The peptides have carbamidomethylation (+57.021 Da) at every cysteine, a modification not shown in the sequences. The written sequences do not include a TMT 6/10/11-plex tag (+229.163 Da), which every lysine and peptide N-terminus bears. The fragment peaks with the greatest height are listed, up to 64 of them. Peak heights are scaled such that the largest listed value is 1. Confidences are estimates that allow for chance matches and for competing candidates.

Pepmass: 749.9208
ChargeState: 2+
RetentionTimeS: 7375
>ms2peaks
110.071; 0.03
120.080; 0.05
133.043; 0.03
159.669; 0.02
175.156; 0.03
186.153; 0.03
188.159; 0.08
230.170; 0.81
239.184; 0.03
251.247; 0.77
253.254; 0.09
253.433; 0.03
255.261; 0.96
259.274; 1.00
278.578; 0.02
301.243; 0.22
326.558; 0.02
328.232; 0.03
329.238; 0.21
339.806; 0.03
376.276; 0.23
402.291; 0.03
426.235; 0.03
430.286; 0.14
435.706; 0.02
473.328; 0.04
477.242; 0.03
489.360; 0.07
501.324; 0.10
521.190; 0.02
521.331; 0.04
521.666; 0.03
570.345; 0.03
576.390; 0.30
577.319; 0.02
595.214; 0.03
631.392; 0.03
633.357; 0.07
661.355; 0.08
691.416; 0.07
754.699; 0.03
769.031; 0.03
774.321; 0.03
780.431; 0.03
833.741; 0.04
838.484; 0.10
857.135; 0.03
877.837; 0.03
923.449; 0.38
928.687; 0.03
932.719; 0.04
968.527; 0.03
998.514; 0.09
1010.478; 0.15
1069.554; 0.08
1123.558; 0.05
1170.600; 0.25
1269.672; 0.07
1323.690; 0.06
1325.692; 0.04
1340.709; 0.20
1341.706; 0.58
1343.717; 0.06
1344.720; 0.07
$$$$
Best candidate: VTACFDSIK (prob. 0.99)
Mods: only the fixed ones
Intensity explained: 42%
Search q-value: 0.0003
Protein match: Muscleblind (MGAL_10B064273, A0A8B6EUV7)
Position in protein: 67-75
Precursor neutral mass: 1497.827 Da
Order not fixed by the main ion series: none
Fragment annotation:
m/z 230.170: intact tag
m/z 923.449: b6+
m/z 576.390: y3+
m/z 1170.600: y8+
m/z 376.276: y1+
m/z 301.243: a1+
m/z 329.238: b1+
m/z 1010.478: b7+
m/z 430.286: b2+
m/z 501.324: b3+
m/z 838.484: y5+
m/z 998.514: y6+
m/z 661.355: b4+
m/z 1069.554: y7+
m/z 633.357: a4+
m/z 489.360: y2+
m/z 691.416: y4+
m/z 1123.558: b8+
m/z 120.080: immonium F
m/z 473.328: a3+
m/z 133.043: immonium C(cam)
m/z 402.291: a2+

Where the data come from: Sample from Mytilus galloprovincialis. The sample: run type: fraction series; material: gills; mixed conditions: control, solvent control (acetone) and TDCPP 10 µg/L at 7 and 28 days; extract: high pH reversed-phase peptide fraction; fraction: fraction 6. Proteins were digested with trypsin. Spectrometer: LTQ Orbitrap Elite.